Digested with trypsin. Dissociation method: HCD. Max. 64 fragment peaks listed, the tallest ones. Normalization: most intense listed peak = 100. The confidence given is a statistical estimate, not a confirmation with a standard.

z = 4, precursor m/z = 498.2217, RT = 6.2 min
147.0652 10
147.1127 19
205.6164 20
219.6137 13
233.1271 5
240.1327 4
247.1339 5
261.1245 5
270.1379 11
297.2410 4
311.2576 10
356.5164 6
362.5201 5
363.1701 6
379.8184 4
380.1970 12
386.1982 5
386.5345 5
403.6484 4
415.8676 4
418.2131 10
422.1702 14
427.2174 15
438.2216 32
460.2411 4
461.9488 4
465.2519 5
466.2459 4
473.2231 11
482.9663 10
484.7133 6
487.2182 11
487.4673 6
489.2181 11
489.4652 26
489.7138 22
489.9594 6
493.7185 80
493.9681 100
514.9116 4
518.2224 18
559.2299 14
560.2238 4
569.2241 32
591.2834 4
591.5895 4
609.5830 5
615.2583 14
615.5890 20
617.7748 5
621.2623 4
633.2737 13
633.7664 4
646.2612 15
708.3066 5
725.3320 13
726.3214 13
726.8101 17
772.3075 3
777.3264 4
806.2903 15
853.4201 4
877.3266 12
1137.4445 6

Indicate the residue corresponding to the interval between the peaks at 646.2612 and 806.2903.
gap=160.0291; residue=cysteine (C) with carbamidomethylation; residue mass=160.0306

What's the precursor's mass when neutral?
(m/z − 1.00728) × 4 = 1988.858 Da.

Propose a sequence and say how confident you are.
[+43.0058]-RTHTGEKPYAC[+57.0215]SHC[+57.0215]DK [high]

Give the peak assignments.
493.9681 is precursor-NH3 4+ | 493.7185 is precursor-H2O 4+ | 569.2241 is y9 2+ | 438.2216 is b3 | 615.5890 is b15 3+ isotope | 147.1127 is y1 | 518.2224 is y13 3+ | 427.2174 is b7 2+ | 806.2903 is y6 | 646.2612 is y5 | 422.1702 is y3 | 615.2583 is b15 3+ | 559.2299 is y4 | 725.3320 is b6 | 633.2737 is y10 2+ | 219.6137 is b3 2+ | 877.3266 is y7 | 270.1379 is b4 2+ | 418.2131 is b7-H2O 2+ | 363.1701 is b6 2+ | 1137.4445 is y9 | 261.1245 is int PY | 233.1271 is int PY-CO | 708.3066 is b6-NH3 | 379.8184 is y9 3+ | 853.4201 is b7 | 560.2238 is y9-H2O 2+ | 403.6484 is y6 2+

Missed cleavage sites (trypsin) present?
1 left uncut: after R1.

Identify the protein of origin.
Transcriptional repressor CTCF (CTCF, P49711), residues 515 to 530.